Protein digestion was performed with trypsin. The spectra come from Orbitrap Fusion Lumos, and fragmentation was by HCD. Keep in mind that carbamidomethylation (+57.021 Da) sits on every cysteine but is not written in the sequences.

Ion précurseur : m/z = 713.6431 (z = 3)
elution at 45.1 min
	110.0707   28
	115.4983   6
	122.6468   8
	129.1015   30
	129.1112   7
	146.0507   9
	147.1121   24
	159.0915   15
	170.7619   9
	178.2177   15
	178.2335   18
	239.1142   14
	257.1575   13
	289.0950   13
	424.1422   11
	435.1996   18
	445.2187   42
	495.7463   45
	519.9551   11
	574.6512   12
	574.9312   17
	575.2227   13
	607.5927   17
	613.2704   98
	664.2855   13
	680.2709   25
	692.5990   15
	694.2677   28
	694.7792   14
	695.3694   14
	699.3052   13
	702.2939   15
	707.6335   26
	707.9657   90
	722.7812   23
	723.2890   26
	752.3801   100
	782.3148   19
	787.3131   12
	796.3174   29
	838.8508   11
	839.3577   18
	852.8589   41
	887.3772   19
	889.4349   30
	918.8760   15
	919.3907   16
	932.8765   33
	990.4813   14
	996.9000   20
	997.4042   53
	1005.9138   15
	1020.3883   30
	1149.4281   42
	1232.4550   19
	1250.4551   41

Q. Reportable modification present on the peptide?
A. No modifications to list.

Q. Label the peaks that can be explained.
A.
y1 +K: 147.1121
y3 +CQ: 435.1996
y6 +GFI: 752.3801
y7 +H: 889.4349
y7++: 445.2187
y8 +T: 990.4813
y8++: 495.7463
y14+++: 574.9312
y15++ +D: 919.3907
y15+++: 613.2704
b8: 1020.3883
b9 +E: 1149.4281
b9++: 575.2227
b10 +T: 1250.4551
b11++ +H: 694.2677
b12++ +G: 722.7812
b13++ +F: 796.3174
b14++ +I: 852.8589
b15++ +C: 932.8765
b16++ +Q: 996.9000
y1-H2O: 129.1015
b10-H2O: 1232.4550
b13-H2O++: 787.3131
prec-H2O+++: 707.6335
prec-NH3+++: 707.9657
TH internal: 239.1142
CQ internal: 289.0950
Imm-H: 110.0707
Imm-W: 159.0915
b12++ 13C: 723.2890

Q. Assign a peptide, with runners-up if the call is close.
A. WDDRSCAEETHGFICQK
Conf.: 99%